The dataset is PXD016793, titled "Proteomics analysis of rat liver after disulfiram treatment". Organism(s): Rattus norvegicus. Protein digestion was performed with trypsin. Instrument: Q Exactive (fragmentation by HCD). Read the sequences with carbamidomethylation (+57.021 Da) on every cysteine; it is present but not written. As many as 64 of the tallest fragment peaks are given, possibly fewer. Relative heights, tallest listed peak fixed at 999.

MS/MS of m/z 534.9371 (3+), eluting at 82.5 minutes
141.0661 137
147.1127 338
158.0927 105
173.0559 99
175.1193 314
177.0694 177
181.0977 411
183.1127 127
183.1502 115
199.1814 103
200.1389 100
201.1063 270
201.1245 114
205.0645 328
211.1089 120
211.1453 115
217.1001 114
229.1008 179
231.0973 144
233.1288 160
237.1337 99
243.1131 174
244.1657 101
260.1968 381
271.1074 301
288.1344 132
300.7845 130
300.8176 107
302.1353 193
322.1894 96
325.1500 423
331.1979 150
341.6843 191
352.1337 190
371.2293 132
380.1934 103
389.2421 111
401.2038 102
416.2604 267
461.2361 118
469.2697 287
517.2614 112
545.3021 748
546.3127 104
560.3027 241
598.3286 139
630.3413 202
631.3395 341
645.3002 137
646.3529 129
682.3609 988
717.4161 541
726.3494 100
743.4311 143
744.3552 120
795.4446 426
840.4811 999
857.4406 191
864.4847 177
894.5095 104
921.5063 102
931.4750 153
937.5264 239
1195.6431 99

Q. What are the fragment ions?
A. 175.1193 [y1], 416.2604 [y3], 545.3021 [y4], 682.3609 [y5], 341.6843 [y5²⁺], 795.4446 [y6], 894.5095 [y7], 1195.6431 [y10], 598.3286 [y10²⁺], 158.0927 [y1-NH3], 181.0977 [b2-CH4SO], 744.3552 [b7-CH4SO], 857.4406 [b8-CH4SO], 217.1001 [a2], 302.1353 [internal TEA], 380.1934 [internal IHE], 401.2038 [internal TEAV]

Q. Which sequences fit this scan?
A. M(+15.99)PYTEAVIHEIQR 0.99
Further peaks fit a co-eluting peptide: MPPLIADSPK [z=2] - 147.1127 [y1], 229.1008 [b2], 244.1657 [y2], 331.1979 [y3], 517.2614 [y5], 630.3413 [y6], 743.4311 [y7], 840.4811 [y8], 937.5264 [y9]